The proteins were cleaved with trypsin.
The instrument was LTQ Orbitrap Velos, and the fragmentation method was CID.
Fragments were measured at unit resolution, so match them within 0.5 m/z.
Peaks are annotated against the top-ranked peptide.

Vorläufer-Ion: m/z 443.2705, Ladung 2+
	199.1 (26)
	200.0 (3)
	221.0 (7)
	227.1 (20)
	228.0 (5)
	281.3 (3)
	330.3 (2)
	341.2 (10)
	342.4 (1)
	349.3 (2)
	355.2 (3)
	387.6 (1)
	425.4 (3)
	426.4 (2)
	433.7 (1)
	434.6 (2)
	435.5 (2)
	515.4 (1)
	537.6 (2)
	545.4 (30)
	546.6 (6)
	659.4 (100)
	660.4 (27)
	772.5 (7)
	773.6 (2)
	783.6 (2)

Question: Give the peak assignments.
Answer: a2 = 199.1, b2 = 227.1, b3 = 341.2, precursor-H2O++ = 434.6, y5 = 545.4, y5 M+1 = 546.6, y6 = 659.4, y6 M+1 = 660.4, y7 = 772.5, y7 M+1 = 773.6

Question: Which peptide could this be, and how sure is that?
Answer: ILNPVTTK
Confidence in the match: secure
Competing matches: -

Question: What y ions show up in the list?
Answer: y5, y6 and y7.

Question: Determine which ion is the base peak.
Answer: At m/z 659.4: y6, corresponding to the last 6 residues (NPVTTK), charge 1+.

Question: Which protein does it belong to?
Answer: RNA exonuclease 5 (REXO5, Q96IC2), residues 282 to 289.

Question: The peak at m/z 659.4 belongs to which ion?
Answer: For m/z 659.4, the assignment is y6: the last 6 residues (NPVTTK), charge 1+.